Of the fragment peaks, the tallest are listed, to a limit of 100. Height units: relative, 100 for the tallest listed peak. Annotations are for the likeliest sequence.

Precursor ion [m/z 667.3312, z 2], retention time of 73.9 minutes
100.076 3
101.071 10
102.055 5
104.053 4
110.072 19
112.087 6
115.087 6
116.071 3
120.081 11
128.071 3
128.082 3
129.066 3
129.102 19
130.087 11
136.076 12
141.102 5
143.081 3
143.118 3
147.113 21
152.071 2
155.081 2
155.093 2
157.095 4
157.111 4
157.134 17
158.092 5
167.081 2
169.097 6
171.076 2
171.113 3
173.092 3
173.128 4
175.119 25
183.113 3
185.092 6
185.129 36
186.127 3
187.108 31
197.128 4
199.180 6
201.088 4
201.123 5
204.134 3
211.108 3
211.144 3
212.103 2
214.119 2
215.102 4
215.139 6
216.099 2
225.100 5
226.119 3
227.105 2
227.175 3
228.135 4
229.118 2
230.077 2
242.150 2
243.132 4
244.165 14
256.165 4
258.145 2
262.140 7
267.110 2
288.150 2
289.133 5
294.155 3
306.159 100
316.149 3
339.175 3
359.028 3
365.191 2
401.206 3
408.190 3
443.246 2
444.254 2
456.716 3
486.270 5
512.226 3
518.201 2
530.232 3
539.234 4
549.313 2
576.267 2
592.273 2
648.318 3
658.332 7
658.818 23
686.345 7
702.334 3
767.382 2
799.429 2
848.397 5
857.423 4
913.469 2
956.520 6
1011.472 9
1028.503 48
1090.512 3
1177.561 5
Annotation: imm(E) at 102.055 | imm(M) at 104.053 | imm(R-NH3) at 112.087 | y1-NH3 at 158.092 | y1 at 175.119 | y2-H2O at 288.150 | y2-NH3 at 289.133 | y2 at 306.159 | y5-NH3++ at 316.149 | int SLEA at 401.206 | b4 at 486.270 | y4-NH3 at 518.201 | y5 at 648.318 | precursor-H2O++ at 658.332 | precursor-NH3++ at 658.818 | b6 at 686.345 | b7 at 799.429 | y7 at 848.397 | b8 at 913.469 | b9-NH3 at 1011.472 | b9 at 1028.503 | y9 at 1090.512 | y10 at 1177.561
Possible peptides:
- RSLEAELNDMR [almost certain]
Calculated mass: 1332.6456 Da
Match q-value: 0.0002
Protein: Myosin-11 (nmy-1, Q20641)
Organism: Caenorhabditis elegans
Residues the ladder does not order: L3-E4, A5-E6

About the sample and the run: Organisms in this study: Caenorhabditis elegans and Homo sapiens. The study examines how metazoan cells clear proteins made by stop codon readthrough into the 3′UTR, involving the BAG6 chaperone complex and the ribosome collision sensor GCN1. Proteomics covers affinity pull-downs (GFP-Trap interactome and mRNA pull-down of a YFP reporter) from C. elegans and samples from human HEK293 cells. Digestion was done with trypsin. MS/MS on Q Exactive HF, fragmentation by HCD.